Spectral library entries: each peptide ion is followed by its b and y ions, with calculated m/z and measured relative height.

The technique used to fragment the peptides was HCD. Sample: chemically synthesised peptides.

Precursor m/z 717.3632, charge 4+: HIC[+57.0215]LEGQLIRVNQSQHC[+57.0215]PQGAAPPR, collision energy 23
251.150 50 b2
397.219 50 y8(2+)
692.007 100 b17(3+)
793.432 75 y8
872.768 100 y23(3+)

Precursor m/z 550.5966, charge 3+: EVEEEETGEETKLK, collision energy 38
147.113 70 y1
229.118 33 b2
245.173 4 y4(2+)
260.197 61 y2
358.161 9 b3
374.216 4 y6(2+)
388.292 41 y3
402.727 33 y7(2+)
453.251 48 y8(2+)
487.203 4 b4
489.340 65 y4
517.772 9 y9(2+)
582.293 9 y10(2+)
616.246 2 b5
618.382 67 y5
646.814 4 y11(2+)
711.336 2 y12(2+)
747.425 26 y6
804.446 100 y7
905.494 70 y8
1034.536 26 y9
1163.579 13 y10

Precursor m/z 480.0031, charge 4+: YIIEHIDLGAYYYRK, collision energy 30
147.113 8 y1
277.155 15 b2
303.214 8 y2
315.174 19 y4(2+)
396.706 38 y5(2+)
432.224 12 y6(2+)
460.735 19 y7(2+)
466.277 65 y3
466.910 42 y11(3+)
509.925 8 y12(3+)
517.277 19 y8(2+)
547.619 46 y13(3+)
574.790 15 y9(2+)
585.314 12 y14(3+)
629.341 100 y4
631.332 23 y10(2+)
699.862 46 y11(2+)
764.383 27 y12(2+)
792.404 58 y5
820.925 8 y13(2+)
863.441 12 y6
920.462 27 y7
1033.547 8 y8
1054.557 4 b9
1125.594 4 b10
1148.573 15 y9
1261.658 4 y10

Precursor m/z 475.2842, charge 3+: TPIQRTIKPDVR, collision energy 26
199.108 5 b2
243.637 5 y4(2+)
274.187 91 y2
469.793 23 b8(2+)
486.267 27 y4
556.830 14 y9(2+)
575.833 100 b10(2+)
613.372 36 y10(2+)
614.362 9 y5
661.899 18 y11(2+)
810.483 9 b7
938.578 5 b8

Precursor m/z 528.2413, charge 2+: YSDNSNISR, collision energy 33
175.119 17 y1
251.103 24 b2
262.151 22 y2
375.235 9 y3
489.278 15 y4
576.310 33 y5
690.353 40 y6
805.380 89 y7
892.412 100 y8

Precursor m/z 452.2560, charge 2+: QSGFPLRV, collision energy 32
118.086 2 y1
216.098 5 b2
242.666 21 y4(2+)
273.119 2 b3
274.187 4 y2
316.200 1 y5(2+)
387.271 7 y3
393.716 28 b7(2+)
484.324 100 y4
631.393 6 y5
688.414 33 y6
775.446 16 y7

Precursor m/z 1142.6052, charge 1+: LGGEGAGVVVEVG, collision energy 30
228.134 12 b3
357.177 15 b4
414.198 16 b5
485.235 10 b6
542.257 27 b7
641.325 100 b8
740.394 78 b9
839.462 29 b10
968.505 28 b11
1067.573 14 b12

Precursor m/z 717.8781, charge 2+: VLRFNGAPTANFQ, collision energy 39
147.076 100 y1
213.160 6 b2
294.145 40 y2
344.200 1 b6(2+)
369.261 20 b3
379.719 3 b7(2+)
408.188 2 y3
428.245 2 b8(2+)
516.329 3 b4
630.372 8 b5
677.325 2 y6
687.394 30 b6
758.431 98 b7
855.484 2 b8
956.531 14 b9
1027.568 14 b10
1141.611 38 b11

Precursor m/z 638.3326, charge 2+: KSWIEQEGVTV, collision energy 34
118.086 28 y1
216.134 5 b2
219.134 100 y2
386.703 1 b6(2+)
402.214 5 b3
451.224 2 b7(2+)
479.735 3 b8(2+)
515.298 13 b4
579.793 4 b10(2+)
644.340 9 b5
772.399 11 b6
901.441 7 b7
958.463 37 b8
1057.531 20 b9
1158.579 4 b10

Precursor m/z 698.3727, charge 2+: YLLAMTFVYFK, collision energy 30
147.113 10 y1
277.155 98 b2
294.181 12 y2
390.239 19 b3
457.245 36 y3
461.276 6 b4
556.313 14 y4
703.381 18 y5
804.429 34 y6
935.470 53 y7
1006.507 80 y8
1119.591 100 y9
1232.675 7 y10